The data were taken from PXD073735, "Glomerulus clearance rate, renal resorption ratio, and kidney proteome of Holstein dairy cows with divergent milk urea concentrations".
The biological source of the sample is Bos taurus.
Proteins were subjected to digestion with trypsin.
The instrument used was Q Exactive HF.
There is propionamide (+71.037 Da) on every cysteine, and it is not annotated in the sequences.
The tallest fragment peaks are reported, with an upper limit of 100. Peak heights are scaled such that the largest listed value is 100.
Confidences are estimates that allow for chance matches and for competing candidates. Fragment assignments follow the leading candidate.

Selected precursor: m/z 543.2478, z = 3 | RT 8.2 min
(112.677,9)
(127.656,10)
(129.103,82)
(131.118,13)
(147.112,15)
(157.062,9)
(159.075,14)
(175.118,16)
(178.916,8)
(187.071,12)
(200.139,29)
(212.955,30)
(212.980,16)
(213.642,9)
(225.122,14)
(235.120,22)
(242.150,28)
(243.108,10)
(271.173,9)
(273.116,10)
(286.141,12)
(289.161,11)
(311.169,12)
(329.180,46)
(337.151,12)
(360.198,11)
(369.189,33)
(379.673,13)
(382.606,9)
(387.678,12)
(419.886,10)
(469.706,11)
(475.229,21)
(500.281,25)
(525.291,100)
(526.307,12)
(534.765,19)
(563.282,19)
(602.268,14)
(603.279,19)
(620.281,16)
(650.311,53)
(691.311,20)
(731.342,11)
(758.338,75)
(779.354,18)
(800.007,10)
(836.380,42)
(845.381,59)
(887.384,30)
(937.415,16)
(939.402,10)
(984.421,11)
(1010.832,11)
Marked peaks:
147.11,y1
563.28,y5
650.31,y6
779.35,y7
836.38,y8
937.42,y9
235.12,b2
620.28,b7
691.31,b8
129.10,y1-H2O
602.27,b7-H2O
337.15,b8-H2O++
387.68,b9-H2O++
Likeliest peptide: PHSGPGSATGESSQNSK (confidence 99%)
Modifications: none
Molecular formula: C64H102N22O28
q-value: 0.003
Specificity: one end was not made by the enzyme
Order not shown by the fragments: P1-H2, S3-S7, S13-S16